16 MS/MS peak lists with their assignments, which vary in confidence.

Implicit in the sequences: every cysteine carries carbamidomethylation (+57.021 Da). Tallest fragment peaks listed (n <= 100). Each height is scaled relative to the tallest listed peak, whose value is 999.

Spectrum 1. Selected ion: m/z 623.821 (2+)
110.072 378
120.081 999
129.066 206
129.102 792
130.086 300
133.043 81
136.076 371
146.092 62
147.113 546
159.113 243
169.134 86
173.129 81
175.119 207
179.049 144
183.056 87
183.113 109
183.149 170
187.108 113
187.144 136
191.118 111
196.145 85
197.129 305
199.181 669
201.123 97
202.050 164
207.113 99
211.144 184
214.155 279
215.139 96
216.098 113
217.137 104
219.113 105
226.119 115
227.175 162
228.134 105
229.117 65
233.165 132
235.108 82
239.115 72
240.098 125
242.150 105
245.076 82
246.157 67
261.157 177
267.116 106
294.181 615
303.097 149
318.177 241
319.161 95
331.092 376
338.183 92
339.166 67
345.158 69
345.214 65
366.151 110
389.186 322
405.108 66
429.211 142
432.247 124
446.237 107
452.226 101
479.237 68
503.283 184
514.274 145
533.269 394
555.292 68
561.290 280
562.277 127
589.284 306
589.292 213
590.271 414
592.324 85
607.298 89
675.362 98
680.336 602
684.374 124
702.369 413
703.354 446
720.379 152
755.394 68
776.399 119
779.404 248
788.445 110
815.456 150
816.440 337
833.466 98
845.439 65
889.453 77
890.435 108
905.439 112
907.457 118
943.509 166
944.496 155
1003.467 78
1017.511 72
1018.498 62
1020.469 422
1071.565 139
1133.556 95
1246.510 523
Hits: {"LLDECIALGDK": 0.80, "ILDECIALGDK": 0.05}
Peak labels, taking the likeliest candidate:
129.102  y1-18
130.086  y1-17
133.043  imm(C(cam))
147.113  y1
199.181  a2
227.175  b2
319.161  y3
432.247  y4
503.283  y5
776.399  y7
905.439  y8
1020.469  y9
1133.556  y10

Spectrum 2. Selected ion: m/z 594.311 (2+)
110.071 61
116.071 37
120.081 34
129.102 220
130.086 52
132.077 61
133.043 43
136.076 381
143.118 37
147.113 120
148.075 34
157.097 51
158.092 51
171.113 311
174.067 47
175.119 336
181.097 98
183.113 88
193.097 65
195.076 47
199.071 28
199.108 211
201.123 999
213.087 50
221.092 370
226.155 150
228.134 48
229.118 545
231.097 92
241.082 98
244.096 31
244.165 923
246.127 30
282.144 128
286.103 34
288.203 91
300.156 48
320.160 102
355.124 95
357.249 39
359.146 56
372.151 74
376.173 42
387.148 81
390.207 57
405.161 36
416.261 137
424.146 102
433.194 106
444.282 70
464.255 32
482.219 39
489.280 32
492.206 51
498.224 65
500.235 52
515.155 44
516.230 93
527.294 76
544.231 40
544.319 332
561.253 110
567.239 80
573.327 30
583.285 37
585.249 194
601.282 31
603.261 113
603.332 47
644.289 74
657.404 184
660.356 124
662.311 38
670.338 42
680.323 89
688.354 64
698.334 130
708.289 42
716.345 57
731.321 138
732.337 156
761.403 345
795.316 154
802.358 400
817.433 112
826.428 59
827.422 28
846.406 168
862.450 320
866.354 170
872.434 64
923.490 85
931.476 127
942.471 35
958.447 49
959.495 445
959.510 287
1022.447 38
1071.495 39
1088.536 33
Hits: {"VEPTTSESIPK": 0.99}
Modifications: none | Monoisotopic mass: 1186.6081 Da | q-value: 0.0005
Peak labels:
129.102  y1-18
130.086  y1-17
147.113  y1
201.123  a2
226.155  y2-18
229.118  b2
244.165  y2
282.144  int PTT-18
300.156  int PTT
357.249  y3
405.161  int TSES
444.282  y4
516.230  int PTTSE
573.327  y5
603.261  int PTTSES
660.356  y6
761.403  y7
862.450  y8
942.471  y9-17
959.510  y9

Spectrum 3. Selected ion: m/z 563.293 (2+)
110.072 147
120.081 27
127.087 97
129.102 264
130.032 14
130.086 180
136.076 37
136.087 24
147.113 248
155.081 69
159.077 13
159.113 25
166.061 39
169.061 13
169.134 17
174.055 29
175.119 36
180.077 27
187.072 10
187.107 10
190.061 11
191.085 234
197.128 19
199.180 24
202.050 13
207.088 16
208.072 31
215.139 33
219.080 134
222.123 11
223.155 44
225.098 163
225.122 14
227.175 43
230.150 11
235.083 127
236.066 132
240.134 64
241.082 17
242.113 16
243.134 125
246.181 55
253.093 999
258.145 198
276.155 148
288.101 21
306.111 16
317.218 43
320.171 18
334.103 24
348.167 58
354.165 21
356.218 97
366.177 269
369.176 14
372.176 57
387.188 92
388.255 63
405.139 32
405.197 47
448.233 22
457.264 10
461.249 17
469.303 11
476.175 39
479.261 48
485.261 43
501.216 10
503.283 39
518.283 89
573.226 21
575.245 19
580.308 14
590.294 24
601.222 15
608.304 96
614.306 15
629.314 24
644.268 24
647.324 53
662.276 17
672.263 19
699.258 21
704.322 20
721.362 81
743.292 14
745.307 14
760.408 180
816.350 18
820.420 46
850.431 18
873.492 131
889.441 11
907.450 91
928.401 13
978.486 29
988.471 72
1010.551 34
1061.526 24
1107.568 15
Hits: {"DHILELEEK": 0.99}
Modifications: none | Monoisotopic mass: 1124.5714 Da | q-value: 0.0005
Peak labels:
110.072  imm(H)
129.102  y1-18
130.086  y1-17
147.113  y1
199.180  int IL-28
215.139  int LE-28
225.098  a2
225.122  int LE-18
227.175  int IL
235.083  b2-18
240.134  b4^2
243.134  int LE
253.093  b2
258.145  y2-18
276.155  y2
348.167  b3-18
354.165  int ELE-18
356.218  int ILE
366.177  b3
372.176  int ELE
387.188  y3-18
405.197  y3
461.249  b4-18
469.303  int ILEL
479.261  b4
485.261  int LELE
501.216  int ELEE
518.283  y4
580.308  a5
590.294  b5-18
608.304  b5
629.314  y5-18
647.324  y5
760.408  y6
850.431  b7
873.492  y7
1010.551  y8

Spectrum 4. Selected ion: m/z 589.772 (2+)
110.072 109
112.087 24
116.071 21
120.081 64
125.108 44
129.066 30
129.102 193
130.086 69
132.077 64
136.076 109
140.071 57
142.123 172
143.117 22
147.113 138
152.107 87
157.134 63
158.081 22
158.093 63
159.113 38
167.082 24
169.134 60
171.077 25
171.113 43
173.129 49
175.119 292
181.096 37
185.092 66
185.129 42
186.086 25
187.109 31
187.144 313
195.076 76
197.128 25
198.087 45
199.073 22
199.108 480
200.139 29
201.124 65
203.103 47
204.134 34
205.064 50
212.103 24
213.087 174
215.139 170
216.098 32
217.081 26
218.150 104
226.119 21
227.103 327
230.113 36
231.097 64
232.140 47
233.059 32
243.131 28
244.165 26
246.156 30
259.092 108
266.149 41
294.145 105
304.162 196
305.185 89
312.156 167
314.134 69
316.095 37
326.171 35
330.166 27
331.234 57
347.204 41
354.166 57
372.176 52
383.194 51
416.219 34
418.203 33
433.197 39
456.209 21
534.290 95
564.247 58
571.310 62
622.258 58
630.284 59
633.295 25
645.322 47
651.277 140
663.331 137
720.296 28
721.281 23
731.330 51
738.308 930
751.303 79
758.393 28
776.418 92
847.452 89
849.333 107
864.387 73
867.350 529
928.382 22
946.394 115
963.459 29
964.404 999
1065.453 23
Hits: {"LTPESSMEER": 0.99}
Modifications: none | Monoisotopic mass: 1177.5285 Da | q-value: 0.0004
Peak labels:
112.087  imm(R-17)
158.093  y1-17
171.113  int TP-28
175.119  y1
181.096  int TP-18
187.144  a2
197.128  b2-18
199.073  int ES-18
199.108  int TP
215.139  b2
217.081  int ES
227.103  int PE
231.097  int EE-28
259.092  int EE
304.162  y2
314.134  int PES
564.247  y4
651.277  y5
720.296  y6-18
721.281  y6-17
738.308  y6
849.333  y7-18
867.350  y7
946.394  y8-18
964.404  y8
1065.453  y9

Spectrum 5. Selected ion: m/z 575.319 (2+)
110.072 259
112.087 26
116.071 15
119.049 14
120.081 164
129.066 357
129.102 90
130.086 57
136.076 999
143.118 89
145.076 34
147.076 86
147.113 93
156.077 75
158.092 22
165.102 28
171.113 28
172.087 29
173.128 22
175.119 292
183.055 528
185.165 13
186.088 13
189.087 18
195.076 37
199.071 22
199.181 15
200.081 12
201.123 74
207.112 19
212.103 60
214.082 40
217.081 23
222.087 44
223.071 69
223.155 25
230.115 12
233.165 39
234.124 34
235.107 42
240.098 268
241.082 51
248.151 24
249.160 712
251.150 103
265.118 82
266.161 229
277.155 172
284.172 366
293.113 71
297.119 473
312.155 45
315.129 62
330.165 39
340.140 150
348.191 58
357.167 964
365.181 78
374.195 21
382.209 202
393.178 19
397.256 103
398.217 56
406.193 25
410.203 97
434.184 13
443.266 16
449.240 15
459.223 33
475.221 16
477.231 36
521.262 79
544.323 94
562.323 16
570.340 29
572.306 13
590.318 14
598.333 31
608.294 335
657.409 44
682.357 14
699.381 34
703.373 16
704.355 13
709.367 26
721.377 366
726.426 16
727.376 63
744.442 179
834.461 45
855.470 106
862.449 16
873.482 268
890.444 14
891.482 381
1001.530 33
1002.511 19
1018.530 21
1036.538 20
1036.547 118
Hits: {"LYESLFLHK": 0.99}
Modifications: none | Monoisotopic mass: 1148.6230 Da | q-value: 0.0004
Peak labels:
110.072  imm(H)
120.081  imm(F)
129.102  y1-18
130.086  y1-17
136.076  imm(Y)
147.113  y1
249.160  a2
266.161  y2-18
277.155  b2
284.172  y2
312.155  int ESL-18
330.165  int ESL
348.191  int SLF
397.256  y3
398.217  int FLH
406.193  b3
475.221  b4-18
477.231  int ESLF
544.323  y4
657.409  y5
726.426  y6-18
744.442  y6
855.470  y7-18
873.482  y7
1018.530  y8-18
1036.547  y8

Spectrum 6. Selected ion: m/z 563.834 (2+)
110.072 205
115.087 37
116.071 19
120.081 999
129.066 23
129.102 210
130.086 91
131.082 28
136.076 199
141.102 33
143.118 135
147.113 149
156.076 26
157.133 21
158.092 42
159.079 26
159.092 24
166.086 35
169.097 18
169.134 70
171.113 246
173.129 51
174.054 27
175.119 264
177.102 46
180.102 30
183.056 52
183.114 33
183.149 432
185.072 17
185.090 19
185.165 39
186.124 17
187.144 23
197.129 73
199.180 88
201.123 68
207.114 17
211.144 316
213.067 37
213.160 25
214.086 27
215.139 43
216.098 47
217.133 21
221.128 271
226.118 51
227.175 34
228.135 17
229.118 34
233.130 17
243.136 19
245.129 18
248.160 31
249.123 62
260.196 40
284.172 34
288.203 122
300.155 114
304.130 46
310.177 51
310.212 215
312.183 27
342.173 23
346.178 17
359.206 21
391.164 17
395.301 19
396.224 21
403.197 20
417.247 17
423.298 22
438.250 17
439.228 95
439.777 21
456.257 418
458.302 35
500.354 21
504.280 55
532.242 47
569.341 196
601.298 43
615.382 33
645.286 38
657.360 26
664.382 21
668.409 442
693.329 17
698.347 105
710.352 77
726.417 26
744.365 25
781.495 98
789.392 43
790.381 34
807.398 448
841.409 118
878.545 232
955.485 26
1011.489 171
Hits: {"TFPIVLPPSR": 0.99}
Modifications: none | Monoisotopic mass: 1125.6546 Da | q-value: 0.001
Peak labels:
120.081  imm(F)
158.092  y1-17
175.119  y1
221.128  a2
249.123  b2
310.212  int PIV
346.178  b3
359.206  y3
423.298  int PIVL
438.250  y4-18
439.228  y4-17
439.777  y8^2
456.257  y4
569.341  y5
668.409  y6
781.495  y7
878.545  y8

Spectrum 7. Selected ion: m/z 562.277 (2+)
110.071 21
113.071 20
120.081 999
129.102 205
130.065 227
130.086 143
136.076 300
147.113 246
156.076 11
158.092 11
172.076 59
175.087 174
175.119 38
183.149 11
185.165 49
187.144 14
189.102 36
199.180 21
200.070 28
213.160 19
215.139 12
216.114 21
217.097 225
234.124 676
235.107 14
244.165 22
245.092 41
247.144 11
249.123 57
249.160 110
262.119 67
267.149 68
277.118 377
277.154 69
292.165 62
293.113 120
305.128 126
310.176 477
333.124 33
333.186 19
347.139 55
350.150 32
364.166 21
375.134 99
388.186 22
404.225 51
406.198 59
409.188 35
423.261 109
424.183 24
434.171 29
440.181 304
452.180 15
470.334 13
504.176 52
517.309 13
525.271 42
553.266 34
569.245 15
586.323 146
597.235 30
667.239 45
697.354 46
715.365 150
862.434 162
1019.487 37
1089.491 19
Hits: {"NFFEYIYK": 0.99}
Modifications: none | Monoisotopic mass: 1122.5386 Da | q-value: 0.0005
Peak labels:
120.081  imm(F)
129.102  y1-18
130.086  y1-17
136.076  imm(Y)
147.113  y1
234.124  a2
245.092  b2-17
249.123  int FE-28
249.160  int YI-28
262.119  b2
277.118  int FE
277.154  int YI
292.165  y2-18
293.113  int EY
310.176  y2
388.186  int EYI-18
406.198  int EYI
409.188  b3
423.261  y3
424.183  int FFE
440.181  int FEY
553.266  prec-18^2
586.323  y4
697.354  y5-18
715.365  y5
862.434  y6

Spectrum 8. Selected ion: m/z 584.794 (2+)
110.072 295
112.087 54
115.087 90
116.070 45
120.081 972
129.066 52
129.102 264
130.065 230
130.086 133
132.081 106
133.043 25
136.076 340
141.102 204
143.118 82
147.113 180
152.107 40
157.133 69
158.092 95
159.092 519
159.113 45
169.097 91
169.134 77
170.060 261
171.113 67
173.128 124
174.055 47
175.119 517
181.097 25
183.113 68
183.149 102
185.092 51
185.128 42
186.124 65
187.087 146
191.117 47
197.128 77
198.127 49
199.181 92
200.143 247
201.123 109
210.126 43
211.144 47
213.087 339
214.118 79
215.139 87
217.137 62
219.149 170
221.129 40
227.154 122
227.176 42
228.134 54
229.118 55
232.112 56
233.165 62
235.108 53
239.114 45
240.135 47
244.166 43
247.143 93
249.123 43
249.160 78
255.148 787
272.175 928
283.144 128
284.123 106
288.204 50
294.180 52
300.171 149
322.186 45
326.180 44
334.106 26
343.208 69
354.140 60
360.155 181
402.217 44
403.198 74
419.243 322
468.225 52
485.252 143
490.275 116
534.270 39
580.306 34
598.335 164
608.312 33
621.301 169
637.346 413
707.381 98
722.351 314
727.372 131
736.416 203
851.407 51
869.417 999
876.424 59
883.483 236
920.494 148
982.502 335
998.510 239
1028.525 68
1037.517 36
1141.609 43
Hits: {"WLFTSDMIR": 0.99}
Modifications: none | Monoisotopic mass: 1167.5747 Da | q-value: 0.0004
Peak labels:
112.087  imm(R-17)
120.081  imm(F)
158.092  y1-17
159.092  imm(W)
175.119  y1
272.175  a2
288.204  y2
300.171  b2
334.106  int SDM
402.217  y3-17
419.243  y3
534.270  y4
621.301  y5
722.351  y6
851.407  y7-18
869.417  y7
982.502  y8

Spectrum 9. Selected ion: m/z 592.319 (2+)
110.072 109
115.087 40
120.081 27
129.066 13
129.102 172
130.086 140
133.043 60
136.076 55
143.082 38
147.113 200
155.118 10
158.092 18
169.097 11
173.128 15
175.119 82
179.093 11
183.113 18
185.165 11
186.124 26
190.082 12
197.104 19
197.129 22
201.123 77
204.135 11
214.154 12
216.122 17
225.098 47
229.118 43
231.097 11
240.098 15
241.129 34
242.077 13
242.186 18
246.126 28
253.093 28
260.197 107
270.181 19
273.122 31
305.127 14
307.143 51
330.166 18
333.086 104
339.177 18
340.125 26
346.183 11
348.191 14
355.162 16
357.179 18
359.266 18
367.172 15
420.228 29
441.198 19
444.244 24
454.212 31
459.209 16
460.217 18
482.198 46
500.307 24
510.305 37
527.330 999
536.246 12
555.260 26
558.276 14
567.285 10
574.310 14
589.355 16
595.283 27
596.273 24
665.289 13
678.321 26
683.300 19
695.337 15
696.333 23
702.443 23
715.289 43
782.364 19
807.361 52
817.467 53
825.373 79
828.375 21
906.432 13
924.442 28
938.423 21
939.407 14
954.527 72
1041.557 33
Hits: {"AASHDLTEVLK": 0.99}
Modifications: none | Monoisotopic mass: 1182.6245 Da | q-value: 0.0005
Peak labels:
110.072  imm(H)
115.087  a2
129.102  y1-18
130.086  y1-17
143.082  b2
147.113  y1
242.186  y2-18
260.197  y2
330.166  int DLT
339.177  a4
340.125  int SHD
359.266  y3
367.172  b4
459.209  int DLTE
482.198  b5
567.285  a6
589.355  y5
595.283  b6
678.321  b7-18
696.333  b7
702.443  y6
807.361  b8-18
817.467  y7
825.373  b8
906.432  b9-18
924.442  b9
954.527  y8
1041.557  y9

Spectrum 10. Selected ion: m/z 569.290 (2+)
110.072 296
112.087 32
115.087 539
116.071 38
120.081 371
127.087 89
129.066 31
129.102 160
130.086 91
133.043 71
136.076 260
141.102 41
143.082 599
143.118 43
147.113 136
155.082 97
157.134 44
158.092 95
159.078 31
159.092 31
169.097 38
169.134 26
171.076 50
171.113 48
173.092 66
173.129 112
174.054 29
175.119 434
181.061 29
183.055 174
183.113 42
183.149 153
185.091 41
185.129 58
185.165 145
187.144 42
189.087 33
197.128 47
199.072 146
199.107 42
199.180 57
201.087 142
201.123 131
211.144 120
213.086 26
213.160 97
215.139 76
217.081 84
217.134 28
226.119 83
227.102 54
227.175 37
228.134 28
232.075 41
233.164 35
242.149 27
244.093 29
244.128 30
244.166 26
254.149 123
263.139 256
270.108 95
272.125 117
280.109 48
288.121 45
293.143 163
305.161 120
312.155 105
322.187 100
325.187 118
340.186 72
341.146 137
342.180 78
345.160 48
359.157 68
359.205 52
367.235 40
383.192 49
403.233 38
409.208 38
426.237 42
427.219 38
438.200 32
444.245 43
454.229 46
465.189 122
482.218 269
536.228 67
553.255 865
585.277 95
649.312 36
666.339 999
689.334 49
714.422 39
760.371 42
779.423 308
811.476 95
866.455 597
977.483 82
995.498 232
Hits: {"AAESLLACFR": 0.99}
Modifications: only the fixed ones | Monoisotopic mass: 1136.5648 Da | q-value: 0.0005 | Protein: PCI domain-containing protein 2 homolog (LOC118268151, A0A2H1V6H7) | Species: Spodoptera frugiperda
Peak labels:
112.087  imm(R-17)
115.087  a2
120.081  imm(F)
133.043  imm(C(cam))
143.082  b2
157.134  int LA-28
158.092  y1-17
173.092  int AE-28
173.129  int SL-28
175.119  y1
183.113  int SL-18
185.129  int LA
189.087  int ES-28
199.072  int ES-18
199.180  int LL-28
201.087  int AE
201.123  int SL
217.081  int ES
227.175  int LL
232.075  int AC
244.128  a3
270.108  int AES-18
272.125  b3
288.121  int AES
305.161  y2-17
322.187  y2
341.146  b4-18
345.160  int LAC
359.157  b4
454.229  b5-18
465.189  y3-17
482.218  y3
536.228  y4-17
553.255  y4
649.312  y5-17
666.339  y5
779.423  y6
866.455  y7
977.483  y8-18
995.498  y8

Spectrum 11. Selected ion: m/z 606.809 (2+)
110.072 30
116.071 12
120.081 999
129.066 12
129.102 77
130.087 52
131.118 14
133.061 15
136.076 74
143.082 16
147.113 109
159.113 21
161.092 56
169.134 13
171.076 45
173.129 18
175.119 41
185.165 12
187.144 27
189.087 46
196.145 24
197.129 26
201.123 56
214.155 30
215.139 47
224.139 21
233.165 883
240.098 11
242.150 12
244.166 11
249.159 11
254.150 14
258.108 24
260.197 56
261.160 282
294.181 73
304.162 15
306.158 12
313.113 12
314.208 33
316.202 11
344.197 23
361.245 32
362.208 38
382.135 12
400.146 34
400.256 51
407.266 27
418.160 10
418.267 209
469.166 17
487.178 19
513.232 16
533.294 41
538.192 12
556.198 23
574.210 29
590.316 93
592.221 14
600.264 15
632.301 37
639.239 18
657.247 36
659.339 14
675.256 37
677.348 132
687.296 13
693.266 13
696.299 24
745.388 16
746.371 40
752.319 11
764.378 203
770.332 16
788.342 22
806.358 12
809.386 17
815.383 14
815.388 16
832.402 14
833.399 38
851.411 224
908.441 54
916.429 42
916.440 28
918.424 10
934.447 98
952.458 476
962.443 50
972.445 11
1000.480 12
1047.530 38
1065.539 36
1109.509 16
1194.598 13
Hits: {"FLTSSSGDGTIK": 0.99}
Modifications: none | Monoisotopic mass: 1211.6034 Da | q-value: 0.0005 | Protein: tRNA (Guanine-N(7)-)-methyltransferase non-catalytic subunit wuho (LOC126912713, A0A9R0EAS1) | Species: Spodoptera frugiperda
Peak labels:
120.081  imm(F)
129.102  y1-18
130.087  y1-17
147.113  y1
161.092  int TS-28
171.076  int TS-18
187.144  int LT-28
189.087  int TS
197.129  int LT-18
215.139  int LT
233.165  a2
260.197  y2
261.160  b2
344.197  b3-18
361.245  y3
362.208  b3
400.256  y4-18
418.267  y4
533.294  y5
590.316  y6
659.339  y7-18
677.348  y7
746.371  y8-18
764.378  y8
833.399  y9-18
851.411  y9
934.447  y10-18
952.458  y10
1047.530  y11-18
1065.539  y11

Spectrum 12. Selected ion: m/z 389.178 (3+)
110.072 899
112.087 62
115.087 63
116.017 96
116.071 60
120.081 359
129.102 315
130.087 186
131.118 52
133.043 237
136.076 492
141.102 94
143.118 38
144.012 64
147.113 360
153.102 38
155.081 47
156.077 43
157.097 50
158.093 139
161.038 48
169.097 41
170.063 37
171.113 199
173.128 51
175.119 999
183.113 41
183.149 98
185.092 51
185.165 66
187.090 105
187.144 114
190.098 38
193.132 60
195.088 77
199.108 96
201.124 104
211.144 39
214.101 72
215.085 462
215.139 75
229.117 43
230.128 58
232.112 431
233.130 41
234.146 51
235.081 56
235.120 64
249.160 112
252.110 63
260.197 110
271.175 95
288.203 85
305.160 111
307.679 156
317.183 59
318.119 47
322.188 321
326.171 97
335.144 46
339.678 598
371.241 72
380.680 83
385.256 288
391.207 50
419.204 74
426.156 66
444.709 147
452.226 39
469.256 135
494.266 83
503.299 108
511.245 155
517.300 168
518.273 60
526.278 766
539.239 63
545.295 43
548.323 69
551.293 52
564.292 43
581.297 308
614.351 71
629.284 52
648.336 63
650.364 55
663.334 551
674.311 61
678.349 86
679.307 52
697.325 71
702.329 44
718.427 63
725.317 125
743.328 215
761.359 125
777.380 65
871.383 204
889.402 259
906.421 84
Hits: {"CVENHGFFR": 0.99}
Modifications: only the fixed ones | Monoisotopic mass: 1164.5135 Da | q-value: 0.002
Peak labels:
110.072  imm(H)
112.087  imm(R-17)
120.081  imm(F)
133.043  a1
158.093  y1-17
175.119  y1
232.112  a2
305.160  y2-17
322.188  y2
380.680  y6-17^2
444.709  y7-18^2
452.226  y3-17
469.256  y3
526.278  y4
663.334  y5
777.380  y6
889.402  y7-17
906.421  y7

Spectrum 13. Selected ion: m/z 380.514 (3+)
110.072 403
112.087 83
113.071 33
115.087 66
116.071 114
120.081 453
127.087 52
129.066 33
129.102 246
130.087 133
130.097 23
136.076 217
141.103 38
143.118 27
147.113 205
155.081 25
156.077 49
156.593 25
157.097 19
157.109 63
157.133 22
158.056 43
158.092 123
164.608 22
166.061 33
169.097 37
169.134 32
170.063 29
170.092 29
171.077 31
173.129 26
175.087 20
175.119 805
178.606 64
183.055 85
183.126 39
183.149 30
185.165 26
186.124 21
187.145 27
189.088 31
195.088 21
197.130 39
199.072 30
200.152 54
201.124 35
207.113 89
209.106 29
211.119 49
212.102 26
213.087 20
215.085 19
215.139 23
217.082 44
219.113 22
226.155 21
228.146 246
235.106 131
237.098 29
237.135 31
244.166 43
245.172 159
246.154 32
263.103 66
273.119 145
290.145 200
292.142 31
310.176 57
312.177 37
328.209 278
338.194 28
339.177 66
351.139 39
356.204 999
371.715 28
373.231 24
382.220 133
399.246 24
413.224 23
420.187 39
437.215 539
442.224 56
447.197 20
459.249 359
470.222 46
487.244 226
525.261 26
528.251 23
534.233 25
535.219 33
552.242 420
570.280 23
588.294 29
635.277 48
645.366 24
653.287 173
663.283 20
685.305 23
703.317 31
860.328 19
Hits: {"RAQMTDFDR": 0.99}
Modifications: none | Monoisotopic mass: 1138.5189 Da | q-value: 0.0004
Peak labels:
112.087  imm(R-17)
120.081  imm(F)
157.109  y1-18
158.092  y1-17
170.092  b3-17^2
175.119  y1
178.606  b3^2
189.088  int TD-28
199.072  int TD-18
200.152  a2
211.119  b2-17
217.082  int TD
219.113  y3^2
228.146  b2
235.106  int DF-28
263.103  int DF
273.119  y2-17
290.145  y2
328.209  a3
338.194  b3-18
339.177  b3-17
356.204  b3
420.187  y3-17
437.215  y3
459.249  a4
470.222  b4-17
487.244  b4
534.233  y4-18
535.219  y4-17
552.242  y4
570.280  b5-18
588.294  b5
635.277  y5-18
653.287  y5
685.305  b6-18
703.317  b6

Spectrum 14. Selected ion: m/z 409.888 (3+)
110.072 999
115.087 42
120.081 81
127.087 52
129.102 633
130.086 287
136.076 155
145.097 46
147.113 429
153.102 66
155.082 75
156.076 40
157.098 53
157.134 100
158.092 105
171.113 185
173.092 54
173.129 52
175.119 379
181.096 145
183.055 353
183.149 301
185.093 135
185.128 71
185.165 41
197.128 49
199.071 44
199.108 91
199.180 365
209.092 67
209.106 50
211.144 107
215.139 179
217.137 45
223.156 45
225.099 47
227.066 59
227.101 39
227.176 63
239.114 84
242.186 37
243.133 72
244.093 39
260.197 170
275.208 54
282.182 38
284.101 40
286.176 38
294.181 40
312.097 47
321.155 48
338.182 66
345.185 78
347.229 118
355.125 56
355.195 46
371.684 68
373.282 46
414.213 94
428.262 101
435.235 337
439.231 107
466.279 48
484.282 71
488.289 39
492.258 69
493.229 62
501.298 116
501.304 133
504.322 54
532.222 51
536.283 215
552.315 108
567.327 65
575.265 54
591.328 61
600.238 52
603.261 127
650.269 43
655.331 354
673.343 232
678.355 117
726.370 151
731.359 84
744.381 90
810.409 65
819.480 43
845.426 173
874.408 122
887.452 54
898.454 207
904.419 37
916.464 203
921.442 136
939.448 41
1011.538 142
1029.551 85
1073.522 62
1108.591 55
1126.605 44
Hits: {"TPLATAHTPYR": 0.99}
Modifications: none | Monoisotopic mass: 1226.6408 Da | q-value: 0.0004
Peak labels:
110.072  imm(H)
136.076  imm(Y)
158.092  y1-17
171.113  a2
175.119  y1
181.096  b2-18
199.108  b2
282.182  int PLA
286.176  int LAT
294.181  b3-18
321.155  y2-17
338.182  y2
414.213  y7-18^2
435.235  y3
484.282  b5
536.283  y4
591.328  int PLATAH
655.331  y5-18
673.343  y5
726.370  y6-18
744.381  y6
845.426  y7
898.454  y8-18
916.464  y8
1011.538  y9-18
1029.551  y9
1108.591  y10-18
1126.605  y10

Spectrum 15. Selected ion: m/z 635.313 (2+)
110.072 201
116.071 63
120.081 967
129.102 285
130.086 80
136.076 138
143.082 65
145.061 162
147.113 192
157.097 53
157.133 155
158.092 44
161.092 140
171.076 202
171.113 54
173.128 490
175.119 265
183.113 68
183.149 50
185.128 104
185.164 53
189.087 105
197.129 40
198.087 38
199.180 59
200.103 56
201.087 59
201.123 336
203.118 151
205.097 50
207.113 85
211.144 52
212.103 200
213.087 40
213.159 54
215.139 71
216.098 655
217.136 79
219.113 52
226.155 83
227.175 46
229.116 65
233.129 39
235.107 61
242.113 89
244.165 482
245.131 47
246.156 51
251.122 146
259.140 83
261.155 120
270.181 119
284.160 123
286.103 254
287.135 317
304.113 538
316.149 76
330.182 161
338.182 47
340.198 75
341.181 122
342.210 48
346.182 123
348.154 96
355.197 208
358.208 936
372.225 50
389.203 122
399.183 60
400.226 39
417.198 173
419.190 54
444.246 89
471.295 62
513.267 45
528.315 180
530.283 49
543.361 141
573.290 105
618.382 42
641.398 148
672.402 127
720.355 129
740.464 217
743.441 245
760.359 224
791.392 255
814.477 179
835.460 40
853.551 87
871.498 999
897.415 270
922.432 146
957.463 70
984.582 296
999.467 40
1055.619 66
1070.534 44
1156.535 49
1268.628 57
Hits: {"LSFMAFEAEPK": 0.99}
Modifications: none | Monoisotopic mass: 1268.6111 Da | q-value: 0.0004
Peak labels:
120.081  imm(F)
129.102  y1-18
130.086  y1-17
147.113  y1
173.128  a2
183.113  b2-18
201.123  b2
226.155  y2-18
244.165  y2
330.182  b3-18
348.154  int AFE
355.197  y3-18
419.190  int AFEA
444.246  y4
573.290  y5
720.355  y6
791.392  y7
897.415  b8
922.432  y8
1156.535  y10

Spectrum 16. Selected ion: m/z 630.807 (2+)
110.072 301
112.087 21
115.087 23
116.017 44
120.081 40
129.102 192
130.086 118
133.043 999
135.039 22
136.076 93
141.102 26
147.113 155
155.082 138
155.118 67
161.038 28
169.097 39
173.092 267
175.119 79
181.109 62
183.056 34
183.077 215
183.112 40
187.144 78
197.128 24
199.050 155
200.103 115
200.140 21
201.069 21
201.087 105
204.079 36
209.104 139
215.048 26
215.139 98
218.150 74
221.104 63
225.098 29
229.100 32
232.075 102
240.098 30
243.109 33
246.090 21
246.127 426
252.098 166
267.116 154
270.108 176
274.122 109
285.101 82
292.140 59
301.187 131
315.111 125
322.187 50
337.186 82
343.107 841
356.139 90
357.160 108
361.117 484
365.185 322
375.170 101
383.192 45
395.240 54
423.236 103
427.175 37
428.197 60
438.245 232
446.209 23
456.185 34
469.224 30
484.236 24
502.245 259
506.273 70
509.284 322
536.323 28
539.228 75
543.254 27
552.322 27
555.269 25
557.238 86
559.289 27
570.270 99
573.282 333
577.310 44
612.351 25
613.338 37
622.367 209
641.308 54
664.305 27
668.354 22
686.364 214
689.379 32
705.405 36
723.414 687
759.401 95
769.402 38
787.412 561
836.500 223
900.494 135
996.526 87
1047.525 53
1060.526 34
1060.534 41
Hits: {"EACITIAHM(ox)AK": 0.99}
Modifications: oxidation on M9 | Monoisotopic mass: 1259.6002 Da | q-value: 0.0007
Peak labels:
110.072  imm(H)
129.102  y1-18
130.086  y1-17
133.043  imm(C(cam))
147.113  y1
173.092  a2
183.077  b2-18
200.140  y2-18
201.087  b2
218.150  y2
301.187  y3-64
322.187  int IAH
343.107  b3-18
356.139  int AHM(ox)
357.160  int CIT-18
361.117  b3
365.185  y3
375.170  int CIT
423.236  int TIAH
427.175  int AHM(ox)A
438.245  y4-64
446.209  int ACIT
469.224  int IAHM(ox)
484.236  y4-18
502.245  y4
509.284  y5-64
557.238  b5-18
573.282  y5
622.367  y6-64
686.364  y6
723.414  y7-64
769.402  y7-18
787.412  y7
836.500  y8-64
900.494  y8
996.526  y9-64
1060.526  y9

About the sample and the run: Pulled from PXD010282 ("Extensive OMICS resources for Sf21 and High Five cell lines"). The study's record names Spodoptera frugiperda and Trichoplusia ni. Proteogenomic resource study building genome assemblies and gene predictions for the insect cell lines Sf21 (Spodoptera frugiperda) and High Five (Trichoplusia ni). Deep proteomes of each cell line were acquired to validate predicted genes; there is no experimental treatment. For digestion, trypsin was used. Processing: isotope clusters collapsed and converted to charge 1; other peaks left as measured.